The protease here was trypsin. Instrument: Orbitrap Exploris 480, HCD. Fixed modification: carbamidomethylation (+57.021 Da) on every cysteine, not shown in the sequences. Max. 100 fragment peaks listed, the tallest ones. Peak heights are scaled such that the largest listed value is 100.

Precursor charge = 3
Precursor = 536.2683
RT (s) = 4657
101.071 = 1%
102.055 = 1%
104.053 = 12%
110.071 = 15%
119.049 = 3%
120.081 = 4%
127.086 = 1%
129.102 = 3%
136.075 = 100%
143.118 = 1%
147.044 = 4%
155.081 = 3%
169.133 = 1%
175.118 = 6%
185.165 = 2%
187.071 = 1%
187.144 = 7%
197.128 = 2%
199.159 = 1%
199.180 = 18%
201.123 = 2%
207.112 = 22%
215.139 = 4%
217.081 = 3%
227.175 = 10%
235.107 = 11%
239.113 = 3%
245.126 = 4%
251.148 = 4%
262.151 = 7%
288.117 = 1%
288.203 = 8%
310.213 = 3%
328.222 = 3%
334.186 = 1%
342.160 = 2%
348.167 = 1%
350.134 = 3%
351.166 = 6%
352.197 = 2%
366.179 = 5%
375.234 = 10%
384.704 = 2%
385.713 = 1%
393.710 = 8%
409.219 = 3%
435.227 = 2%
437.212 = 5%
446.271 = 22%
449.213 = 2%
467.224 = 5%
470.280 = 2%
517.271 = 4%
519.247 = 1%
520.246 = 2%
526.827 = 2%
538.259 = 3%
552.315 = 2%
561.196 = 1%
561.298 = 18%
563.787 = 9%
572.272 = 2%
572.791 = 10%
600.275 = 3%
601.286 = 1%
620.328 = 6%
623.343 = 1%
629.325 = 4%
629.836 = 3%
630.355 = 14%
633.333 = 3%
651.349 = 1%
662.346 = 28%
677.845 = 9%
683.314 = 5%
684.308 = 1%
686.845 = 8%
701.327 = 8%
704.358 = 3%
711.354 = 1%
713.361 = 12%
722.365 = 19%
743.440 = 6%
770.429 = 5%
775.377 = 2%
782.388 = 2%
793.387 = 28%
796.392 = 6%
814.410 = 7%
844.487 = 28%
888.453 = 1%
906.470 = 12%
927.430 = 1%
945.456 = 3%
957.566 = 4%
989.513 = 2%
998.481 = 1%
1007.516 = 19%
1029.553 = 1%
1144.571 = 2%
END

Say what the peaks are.
y1 +R at 175.118; y2 +S at 262.151; y3 +I at 375.234; y4 +A at 446.271; y5 +D at 561.298; y6 +T at 662.346; y7 +M at 793.387; y8 +I at 906.470; y9 +T at 1007.516; y10 +H at 1144.571; y10^2+ at 572.791; y12^2+ +DL at 686.845; y13^2+ +A at 722.365; b2 +YA at 235.107; b3 +D at 350.134; b5 +LH at 600.275; b6 +T at 701.327; b6^2+ at 351.166; b7 +I at 814.410; b8 +M at 945.456; y2-NH3 at 245.126; y7-H2O at 775.377; y8-H2O at 888.453; y9-H2O at 989.513; y10-H2O^2+ at 563.787; y11-H2O^2+ at 620.328; y12-H2O^2+ at 677.845; y13-H2O^2+ at 713.361; b6-H2O at 683.314; b6-H2O^2+ at 342.160; b7-H2O at 796.392; b8-H2O at 927.430; a2 at 207.112; internal AD at 187.071; internal TI-CO at 187.144; internal TI-H2O at 197.128; internal IS at 201.123; internal TI at 215.139; internal TD at 217.081; internal HT at 239.113; internal LH at 251.148; internal TDA at 288.117; internal LHT-H2O at 334.186; internal LHT at 352.197; internal DLH at 366.179; internal ADLH at 437.212; internal DLHT at 467.224; M immonium at 104.053; H immonium at 110.071; Y immonium at 136.075

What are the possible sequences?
{"YADLHTIMTDAISR": 0.99}
Looks chimeric with: ILTIINDIR/2 at m/z 535.83, with b2 at 227.175; y2 at 288.203; b3 at 328.222; y4 at 517.271; y5 at 630.355; y6 at 743.440; y7 at 844.487; y8 at 957.566